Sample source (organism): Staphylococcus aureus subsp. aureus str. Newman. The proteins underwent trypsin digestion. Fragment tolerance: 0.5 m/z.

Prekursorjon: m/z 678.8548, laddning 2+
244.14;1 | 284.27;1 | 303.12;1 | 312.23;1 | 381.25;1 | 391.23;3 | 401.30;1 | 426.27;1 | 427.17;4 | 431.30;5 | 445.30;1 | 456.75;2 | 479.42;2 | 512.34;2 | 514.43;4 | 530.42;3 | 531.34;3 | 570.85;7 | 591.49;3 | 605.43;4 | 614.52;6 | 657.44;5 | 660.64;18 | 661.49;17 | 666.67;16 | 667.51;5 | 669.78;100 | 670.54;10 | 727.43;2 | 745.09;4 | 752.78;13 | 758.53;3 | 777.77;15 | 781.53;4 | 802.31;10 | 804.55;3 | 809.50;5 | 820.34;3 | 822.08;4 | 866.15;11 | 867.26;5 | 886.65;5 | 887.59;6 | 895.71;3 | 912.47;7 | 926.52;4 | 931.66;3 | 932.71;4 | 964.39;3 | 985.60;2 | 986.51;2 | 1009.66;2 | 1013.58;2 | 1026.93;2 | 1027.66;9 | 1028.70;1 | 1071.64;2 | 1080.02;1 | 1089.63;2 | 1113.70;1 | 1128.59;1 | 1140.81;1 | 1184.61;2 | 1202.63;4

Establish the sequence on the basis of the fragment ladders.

Precursor at m/z 678.8548 and 2+, hence neutral mass 1355.695 Da.

y ladder, read from the C-terminal end, beginning with water plus a proton (19.018):
y? 431.30: +412.28 = an unread stretch
y? 530.42: +99.12 = V
y? 666.67: +136.25 = an unread stretch
y? 781.53: +114.86 = D
y? 912.47: +130.94 = M
y? 1027.66: +115.19 = D
Final y -> MH+: 329.04 = an unread stretch

b ions read from the N-terminal end; the starting point is a proton (1.007):
b? 926.52: +925.51 = an unread stretch
b? 1089.63: +163.11 = Y
b? 1202.63: +113.00 = L/I
Gap from the last b ion to MH+ - H2O: 136.06 = an unread stretch

Together the steps give <gap 329.04>DMD<gap 136.25>VYL<gap 136.06>, with each open stretch written as its mass. L = Leu or Ile.

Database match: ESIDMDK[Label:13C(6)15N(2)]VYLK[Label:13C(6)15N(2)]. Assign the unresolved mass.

The gap of 329.04 is ESI, calculated 329.159.
The gap of 136.25 is K[Label:13C(6)15N(2)], calculated 136.109.
The gap of 136.06 is K[Label:13C(6)15N(2)], calculated 136.109.
Calculated mass 1355.698 Da; observed 1355.695 Da.

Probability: 0.99
Explained peaks: b(3)-H2O = 312.23 | b(4)-H2O = 427.17 | y(3) = 431.30 | y(8)++ = 514.43 | y(4) = 530.42 | y(9)++ = 570.85 | y(10)++ = 614.52 | y(5) = 666.67 | y(5) 13C = 667.51 | p-H2O++ = 669.78 | y(6) = 781.53 | b(7)-H2O = 809.50 | y(7) = 912.47 | b(8) = 926.52 | y(8)-H2O = 1009.66 | y(8) = 1027.66 | y(8) 13C = 1028.70 | b(9)-H2O = 1071.64 | b(9) = 1089.63 | b(10)-H2O = 1184.61 | b(10) = 1202.63